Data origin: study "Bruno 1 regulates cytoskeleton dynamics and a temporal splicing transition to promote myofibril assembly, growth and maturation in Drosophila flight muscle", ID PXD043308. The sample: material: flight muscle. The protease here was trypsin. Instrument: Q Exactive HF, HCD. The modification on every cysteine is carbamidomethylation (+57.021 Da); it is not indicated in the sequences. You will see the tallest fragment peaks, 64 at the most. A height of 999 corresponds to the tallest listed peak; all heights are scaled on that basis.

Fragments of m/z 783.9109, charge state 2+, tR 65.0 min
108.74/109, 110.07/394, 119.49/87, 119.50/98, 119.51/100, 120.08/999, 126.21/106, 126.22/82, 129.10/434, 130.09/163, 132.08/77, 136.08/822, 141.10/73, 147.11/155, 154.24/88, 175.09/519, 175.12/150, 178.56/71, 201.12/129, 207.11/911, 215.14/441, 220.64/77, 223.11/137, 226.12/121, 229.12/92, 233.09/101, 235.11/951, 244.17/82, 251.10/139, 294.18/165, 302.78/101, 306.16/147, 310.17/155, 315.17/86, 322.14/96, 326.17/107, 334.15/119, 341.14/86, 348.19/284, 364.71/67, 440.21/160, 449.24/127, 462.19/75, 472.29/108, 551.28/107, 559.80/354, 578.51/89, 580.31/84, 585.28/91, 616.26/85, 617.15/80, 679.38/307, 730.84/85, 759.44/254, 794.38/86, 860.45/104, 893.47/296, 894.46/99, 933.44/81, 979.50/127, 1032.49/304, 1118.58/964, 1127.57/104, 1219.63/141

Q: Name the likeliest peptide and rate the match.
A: {"SFLTPQDVVNGVYK": "secure"}

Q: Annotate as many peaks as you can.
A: 147.11 y1, 310.17 y2, 580.31 y5, 679.38 y6, 893.47 y8, 1118.58 y10, 559.80 y10++, 1219.63 y11, 235.11 b2, 348.19 b3, 449.24 b4, 129.10 y1-H2O, 130.09 y1-NH3, 551.28 y10-NH3++, 207.11 a2, 215.14 int. LT, 226.12 int. PQ, 341.14 int. PQD, 440.21 int. PQDV, 120.08 immonium F, 136.08 immonium Y

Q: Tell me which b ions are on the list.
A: b2, b3 and b4.

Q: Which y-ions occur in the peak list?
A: y1, y2, y5, y6, y8, y10 and y11.

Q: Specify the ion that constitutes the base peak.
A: The ion immonium F accounts for m/z 120.08: the immonium ion of phenylalanine.